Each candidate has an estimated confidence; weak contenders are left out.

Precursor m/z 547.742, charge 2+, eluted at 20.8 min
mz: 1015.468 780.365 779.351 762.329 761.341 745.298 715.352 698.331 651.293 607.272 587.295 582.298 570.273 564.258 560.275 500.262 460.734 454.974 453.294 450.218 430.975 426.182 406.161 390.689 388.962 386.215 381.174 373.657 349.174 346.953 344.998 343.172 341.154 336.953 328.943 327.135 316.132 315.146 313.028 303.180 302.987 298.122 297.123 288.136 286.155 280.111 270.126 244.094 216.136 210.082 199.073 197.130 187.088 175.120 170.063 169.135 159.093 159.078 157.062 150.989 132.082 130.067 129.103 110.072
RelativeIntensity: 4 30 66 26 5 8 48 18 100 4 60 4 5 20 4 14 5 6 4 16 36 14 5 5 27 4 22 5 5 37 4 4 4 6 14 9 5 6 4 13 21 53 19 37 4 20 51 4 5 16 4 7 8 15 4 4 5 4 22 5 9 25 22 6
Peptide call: EWQSNM[Oxidation]QR (near certain)
Modified residues: oxidation on M6 | Elemental formula: C44H67N15O16S | Matched intensity: 51% | Bonds covered: 6 of 7 | Protein match: Protein YAE1 homolog (YAE1, Q9NRH1) | Residues: 33-40 | Species: Homo sapiens | Observed mass: 1093.469 Da | Residues whose order the peaks leave open: E1-W2
What each peak is: 159.093 = Imm-W | 175.120 = y1 | 286.155 = y2-NH3 | 288.136 = a2 | 298.122 = b2-H2O | 303.180 = y2 | 316.132 = b2 | 381.174 = y6-H2O 2+ | 386.215 = y3-CH4SO | 426.182 = b3-H2O | 450.218 = y3 | 500.262 = y4-CH4SO | 564.258 = y4 | 587.295 = y5-CH4SO | 651.293 = y5 | 715.352 = y6-CH4SO | 761.341 = y6-H2O | 762.329 = y6-NH3 | 779.351 = y6

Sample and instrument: Sample organism: Homo sapiens. Proteins were cut into peptides with trypsin. Peptide fragmentation: HCD.